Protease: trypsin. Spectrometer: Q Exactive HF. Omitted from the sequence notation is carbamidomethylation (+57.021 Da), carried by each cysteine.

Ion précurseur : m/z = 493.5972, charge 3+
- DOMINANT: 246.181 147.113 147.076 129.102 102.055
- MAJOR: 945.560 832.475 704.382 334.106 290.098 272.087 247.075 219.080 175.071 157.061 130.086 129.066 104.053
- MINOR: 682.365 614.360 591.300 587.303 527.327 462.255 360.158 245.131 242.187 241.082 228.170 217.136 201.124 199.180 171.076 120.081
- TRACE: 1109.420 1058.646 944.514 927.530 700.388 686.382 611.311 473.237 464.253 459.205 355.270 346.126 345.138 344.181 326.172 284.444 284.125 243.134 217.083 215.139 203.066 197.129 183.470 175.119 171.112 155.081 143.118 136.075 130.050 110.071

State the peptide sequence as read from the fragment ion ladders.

The 3+ precursor at m/z 493.5972 corresponds to a neutral mass of 1477.770 Da.

y ladder, read from the C-terminal end, beginning with water plus a proton (19.018):
y1 147.113: +128.095 = K
y2 246.181: +99.068 = V
y4 462.255: +216.074 = possibly D + T, or E + S
y5 591.300: +129.045 = E
y6 704.382: +113.082 = L/I
y7 832.475: +128.093 = K
y8 945.560: +113.085 = L/I
y9 1058.646: +113.086 = L/I
Step from the last y ion to MH+: 420.13 = an open gap

b series read N-terminus first; origin at a proton (1.007):
b2 175.071: +174.064 = a gap consistent with S + S
b3 290.098: +115.027 = D

Across the two ladders, b 290.098 to the complement of y 1058.646: 131.04 = M

What the steps support is {174.064}DMLLKLE{216.074}VK; they leave the rest open. L = Leu or Ile.

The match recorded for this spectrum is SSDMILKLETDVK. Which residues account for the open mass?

- SS: calculated 174.064, observed 174.064
- TD: calculated 216.075, observed 216.074
The peptide's calculated mass is 1477.770 Da.

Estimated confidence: 99%
Peak assignments: 102.055 immonium E; 104.053 immonium M; 129.102 y1-H2O; 130.086 y1-NH3; 147.076 a2; 147.113 y1; 157.061 b2-H2O; 175.071 b2; 203.066 internal SD; 215.139 internal LE-CO; 217.083 internal TD; 217.136 internal MI-CO; 219.080 internal DM-CO; 228.170 y2-H2O; 242.187 internal LK; 243.134 internal LE; 245.131 internal MI; 246.181 y2; 247.075 internal DM; 272.087 b3-H2O; 290.098 b3; 334.106 internal SDM; 344.181 y3-NH3; 346.126 internal ETD; 355.270 internal ILK; 360.158 internal DMI; 459.205 internal LETD; 462.255 y4; 591.300 y5; 704.382 y6; 832.475 y7; 945.560 y8; 1058.646 y9